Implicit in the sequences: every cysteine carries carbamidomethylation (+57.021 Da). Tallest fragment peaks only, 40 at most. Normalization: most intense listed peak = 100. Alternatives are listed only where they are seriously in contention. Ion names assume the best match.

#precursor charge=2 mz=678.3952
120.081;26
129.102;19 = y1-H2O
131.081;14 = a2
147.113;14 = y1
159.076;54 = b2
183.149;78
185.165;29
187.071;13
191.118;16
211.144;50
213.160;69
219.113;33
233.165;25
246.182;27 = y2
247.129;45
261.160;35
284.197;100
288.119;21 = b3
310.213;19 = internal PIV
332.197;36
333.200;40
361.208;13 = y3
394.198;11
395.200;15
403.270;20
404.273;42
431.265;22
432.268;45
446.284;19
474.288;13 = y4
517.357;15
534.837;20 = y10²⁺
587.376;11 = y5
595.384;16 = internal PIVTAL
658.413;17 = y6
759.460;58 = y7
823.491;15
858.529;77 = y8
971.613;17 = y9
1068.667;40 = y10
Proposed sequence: TGEPIVTALIDVK (near certain, 99%)
Modifications: none
Formula: C61H106N14O20
Theoretical neutral mass: 1354.7708 Da
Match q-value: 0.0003
Order not fixed by the main ion series: T1-G2

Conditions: Enzymatic digestion was performed using trypsin. Mass spectrometer: Orbitrap Exploris 480. Fragmentation method: HCD.